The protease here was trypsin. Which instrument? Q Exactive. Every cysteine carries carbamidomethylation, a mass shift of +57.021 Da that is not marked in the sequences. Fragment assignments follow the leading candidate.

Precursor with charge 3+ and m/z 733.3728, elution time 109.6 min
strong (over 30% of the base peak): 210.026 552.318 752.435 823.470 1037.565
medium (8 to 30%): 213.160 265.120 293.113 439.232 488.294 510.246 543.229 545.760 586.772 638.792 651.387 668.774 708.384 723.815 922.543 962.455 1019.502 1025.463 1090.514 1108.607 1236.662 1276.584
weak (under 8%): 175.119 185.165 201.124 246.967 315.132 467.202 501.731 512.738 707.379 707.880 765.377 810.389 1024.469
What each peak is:
175.12: y1
439.23: y3
552.32: y4
651.39: y5
752.44: y6
823.47: y7
922.54: y8
1037.57: y9
1108.61: y10
1236.66: y12
467.20: b5
962.46: b10
510.25: b11++
1090.51: b12
545.76: b12++
1276.58: b14
638.79: b14++
501.73: b11-NH3++
185.17: VL-CO internal
201.12: TV internal
213.16: VL internal
265.12: YT internal
315.13: GAAD internal
543.23: PMGAAD internal
Rank 1: ANSGHPGLPMGAADVATVLYTR (99%)
Mods: none
Formula: C95H152N28O30S
Intensity explained: 71%
Bonds covered: 12 of 21
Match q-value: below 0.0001
Measured neutral mass: 2197.097 Da